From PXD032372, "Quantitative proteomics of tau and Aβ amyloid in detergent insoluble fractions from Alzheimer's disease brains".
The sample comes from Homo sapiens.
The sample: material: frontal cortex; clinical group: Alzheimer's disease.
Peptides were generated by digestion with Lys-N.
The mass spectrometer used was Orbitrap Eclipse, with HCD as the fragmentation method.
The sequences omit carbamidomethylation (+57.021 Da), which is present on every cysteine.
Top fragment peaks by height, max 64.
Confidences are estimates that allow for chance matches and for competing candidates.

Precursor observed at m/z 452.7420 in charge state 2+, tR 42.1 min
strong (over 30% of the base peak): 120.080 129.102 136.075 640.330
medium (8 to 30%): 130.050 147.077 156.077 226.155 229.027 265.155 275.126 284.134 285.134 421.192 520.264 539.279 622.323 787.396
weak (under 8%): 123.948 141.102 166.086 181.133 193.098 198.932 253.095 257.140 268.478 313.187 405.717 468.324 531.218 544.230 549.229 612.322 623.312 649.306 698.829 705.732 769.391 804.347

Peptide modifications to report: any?
Negative.

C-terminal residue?
Valine, written V.

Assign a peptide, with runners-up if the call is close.
KPSPETFV [99%]

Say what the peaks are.
265.155  y2
226.155  b2
313.187  b3
539.279  b5
640.330  b6
787.396  b7
622.323  b6-H2O
769.391  b7-H2O
120.080  F immonium